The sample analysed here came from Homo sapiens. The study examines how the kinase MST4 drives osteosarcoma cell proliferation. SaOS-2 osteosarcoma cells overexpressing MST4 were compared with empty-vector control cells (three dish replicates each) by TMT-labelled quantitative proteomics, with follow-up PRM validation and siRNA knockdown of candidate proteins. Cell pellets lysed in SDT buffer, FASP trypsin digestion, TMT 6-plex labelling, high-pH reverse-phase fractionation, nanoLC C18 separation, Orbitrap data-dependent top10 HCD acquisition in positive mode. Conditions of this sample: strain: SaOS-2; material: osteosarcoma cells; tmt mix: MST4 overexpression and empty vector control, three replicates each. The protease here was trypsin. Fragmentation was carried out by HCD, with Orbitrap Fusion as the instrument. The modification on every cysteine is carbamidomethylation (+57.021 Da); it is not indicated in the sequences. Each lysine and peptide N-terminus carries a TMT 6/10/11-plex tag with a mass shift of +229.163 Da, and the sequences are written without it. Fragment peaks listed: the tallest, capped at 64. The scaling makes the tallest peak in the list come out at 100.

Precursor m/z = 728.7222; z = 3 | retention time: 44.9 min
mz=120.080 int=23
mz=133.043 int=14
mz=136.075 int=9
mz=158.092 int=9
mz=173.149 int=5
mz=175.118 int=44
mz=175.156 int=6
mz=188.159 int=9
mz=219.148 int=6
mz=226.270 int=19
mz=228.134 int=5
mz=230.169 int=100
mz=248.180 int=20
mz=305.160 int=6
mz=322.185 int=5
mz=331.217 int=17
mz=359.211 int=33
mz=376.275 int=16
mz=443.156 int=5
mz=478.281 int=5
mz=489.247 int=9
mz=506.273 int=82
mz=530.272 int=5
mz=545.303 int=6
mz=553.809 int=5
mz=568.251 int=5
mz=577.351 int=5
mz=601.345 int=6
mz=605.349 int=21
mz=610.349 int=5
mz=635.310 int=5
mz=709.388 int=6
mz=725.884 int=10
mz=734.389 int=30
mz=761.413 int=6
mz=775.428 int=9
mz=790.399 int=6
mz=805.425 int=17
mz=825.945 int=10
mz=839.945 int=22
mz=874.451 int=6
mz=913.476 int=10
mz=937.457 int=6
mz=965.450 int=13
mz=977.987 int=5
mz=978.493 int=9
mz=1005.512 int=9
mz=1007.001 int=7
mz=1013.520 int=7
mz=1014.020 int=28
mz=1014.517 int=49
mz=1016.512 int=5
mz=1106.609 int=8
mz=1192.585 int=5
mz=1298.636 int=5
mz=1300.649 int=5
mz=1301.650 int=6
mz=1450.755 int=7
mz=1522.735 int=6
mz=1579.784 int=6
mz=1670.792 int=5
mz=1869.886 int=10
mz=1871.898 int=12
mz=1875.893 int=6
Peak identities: imm. F 120.080; imm. C(cam) 133.043; y1-NH3 158.092; y1 175.118; LN internal 228.134; whole tag 230.169; y2-NH3 305.160; y2 322.185; a1 331.217; b1 359.211; a2 478.281; y4-NH3 489.247; b2 506.273; y7-NH3²⁺ 545.303; y7²⁺ 553.809; a3 577.351; y8-H2O²⁺ 601.345; b3 605.349; y8²⁺ 610.349; y5 635.310; y10²⁺ 725.884; b4 734.389; b9²⁺ 775.428; y11²⁺ 790.399; b5 805.425; b10²⁺ 839.945; y13²⁺ 913.476; a6 937.457; b6 965.450; b13²⁺ 1005.512; y7 1106.609; b8 1192.585; y10 1450.755; y11 1579.784
Suggested sequence: EFVEACLNKEPSFR
Estimated confidence: high, 99%
Modified residues: only the fixed ones; Calculated monoisotopic mass: 2183.1451 Da; Precursor mass error: -0.1 ppm; Explained intensity: 65%; Bond coverage: 12 of 13; Observed mass: 2183.145 Da; Order taken from the database: P11-S12